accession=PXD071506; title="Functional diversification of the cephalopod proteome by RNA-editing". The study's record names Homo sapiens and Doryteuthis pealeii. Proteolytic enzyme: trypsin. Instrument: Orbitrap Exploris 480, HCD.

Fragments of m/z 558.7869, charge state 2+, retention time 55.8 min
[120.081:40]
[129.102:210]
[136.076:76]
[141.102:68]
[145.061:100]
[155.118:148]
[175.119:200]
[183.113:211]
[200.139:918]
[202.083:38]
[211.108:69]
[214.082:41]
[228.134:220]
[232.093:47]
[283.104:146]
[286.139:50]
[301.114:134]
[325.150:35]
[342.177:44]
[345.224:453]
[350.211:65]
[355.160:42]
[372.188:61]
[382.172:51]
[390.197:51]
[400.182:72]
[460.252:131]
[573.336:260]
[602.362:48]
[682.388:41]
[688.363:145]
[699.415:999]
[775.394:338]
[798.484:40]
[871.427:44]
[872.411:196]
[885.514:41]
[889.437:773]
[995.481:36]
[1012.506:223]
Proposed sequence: NLNSDIDGIR
P(correct): 99%
Modified residues: none
Molecular formula: C45H77N15O18
Matched intensity: 57%
Bond coverage: 7 of 9
Observed mass: 1115.559 Da
Explained peaks:
175.119: y1
200.139: a2
202.083: internal-NS
211.108: b2-NH3
228.134: b2
286.139: internal-IDG
325.150: b3-NH3
342.177: b3
345.224: y3
460.252: y4
573.336: y5
688.363: y6
775.394: y7
871.427: y8-H2O
872.411: y8-NH3
889.437: y8